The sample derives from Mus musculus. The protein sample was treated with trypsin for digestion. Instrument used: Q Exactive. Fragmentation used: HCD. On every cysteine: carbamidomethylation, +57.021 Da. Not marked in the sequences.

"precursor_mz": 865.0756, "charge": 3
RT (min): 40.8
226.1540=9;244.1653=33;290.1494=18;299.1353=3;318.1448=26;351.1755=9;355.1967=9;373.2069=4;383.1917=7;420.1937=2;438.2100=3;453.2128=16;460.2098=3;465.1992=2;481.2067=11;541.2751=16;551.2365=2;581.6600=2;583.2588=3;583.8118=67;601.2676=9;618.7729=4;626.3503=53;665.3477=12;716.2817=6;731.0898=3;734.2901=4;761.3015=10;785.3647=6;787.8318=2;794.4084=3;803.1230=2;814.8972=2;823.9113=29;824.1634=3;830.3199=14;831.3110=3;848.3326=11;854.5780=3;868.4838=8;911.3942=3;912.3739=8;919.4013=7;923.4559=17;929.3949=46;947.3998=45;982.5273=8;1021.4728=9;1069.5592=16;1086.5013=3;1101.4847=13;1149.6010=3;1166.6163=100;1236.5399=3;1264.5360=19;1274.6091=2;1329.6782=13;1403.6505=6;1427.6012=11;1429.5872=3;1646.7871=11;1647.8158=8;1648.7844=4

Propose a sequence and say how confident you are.
VNHSYCSVPGYYPSNK(gg)PGVEPK
Probability correct: 99%
Other candidates: nothing close

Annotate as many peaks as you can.
1166.6163 y10; 583.8118 y10²⁺; 626.3503 y6; 929.3949 b8-H2O; 947.3998 b8; 244.1653 y2; 823.9113 y14²⁺; 318.1448 internal PGY; 1264.5360 b11; 541.2751 internal PSNK(gg); 1069.5592 y9; 830.3199 b7-H2O; 1329.6782 y11; 1101.4847 b10; 665.3477 y11²⁺; 481.2067 internal PGYY; 1427.6012 b12; 848.3326 b7; 761.3015 b6; 351.1755 b3; 601.2676 b5; 226.1540 y2-H2O; 355.1967 y3-H2O; 868.4838 y7; 982.5273 y8; 919.4013 a8; 383.1917 internal PGVE; 373.2069 y3; 438.2100 b4; 1236.5399 a11; 583.2588 b5-H2O; 1149.6010 y10-NH3; 299.1353 internal PSN; 831.3110 b7-NH3; 551.2365 b10²⁺; 814.8972 y14-H2O²⁺; 465.1992 b8-H2O²⁺; 420.1937 b4-H2O

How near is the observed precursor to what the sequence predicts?
The calculated m/z comes out at 865.0762, for an error of -0.7 ppm.

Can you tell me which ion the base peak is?
The ion observed at m/z 1166.6163 is y10. It represents the last 10 residues (PSNKPGVEPK), charge 1+.

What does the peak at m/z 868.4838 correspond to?
m/z 868.4838 represents y7, namely the last 7 residues (KPGVEPK), charge 1+.